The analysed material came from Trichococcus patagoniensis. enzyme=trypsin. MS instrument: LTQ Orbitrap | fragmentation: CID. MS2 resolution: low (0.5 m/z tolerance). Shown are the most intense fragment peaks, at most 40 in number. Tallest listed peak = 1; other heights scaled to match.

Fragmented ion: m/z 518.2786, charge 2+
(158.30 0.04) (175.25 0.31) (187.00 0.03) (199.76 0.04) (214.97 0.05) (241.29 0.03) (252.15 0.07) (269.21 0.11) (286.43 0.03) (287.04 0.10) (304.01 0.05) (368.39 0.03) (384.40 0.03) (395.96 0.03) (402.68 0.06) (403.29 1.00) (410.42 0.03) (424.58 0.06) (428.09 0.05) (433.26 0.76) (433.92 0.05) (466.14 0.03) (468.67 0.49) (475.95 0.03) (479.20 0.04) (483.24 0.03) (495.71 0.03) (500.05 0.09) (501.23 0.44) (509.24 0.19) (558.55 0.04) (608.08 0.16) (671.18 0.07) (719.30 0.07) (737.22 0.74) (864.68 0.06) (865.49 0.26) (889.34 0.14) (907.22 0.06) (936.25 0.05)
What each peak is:
b4	428.09
y7++	433.26
y8++	468.67
y4	479.20
precursor-H2O++	509.24
y5	608.08
b6	671.18
y6-H2O	719.30
y6	737.22
y7	865.49
b8	889.34
y8	936.25
First choice: VAKEENFAK
Probability: 99%
Chemical formula: C46H74N12O15 | Precursor mass error: +2.9 ppm | Matched intensity: 51% | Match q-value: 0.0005 | Taxon: Trichococcus patagoniensis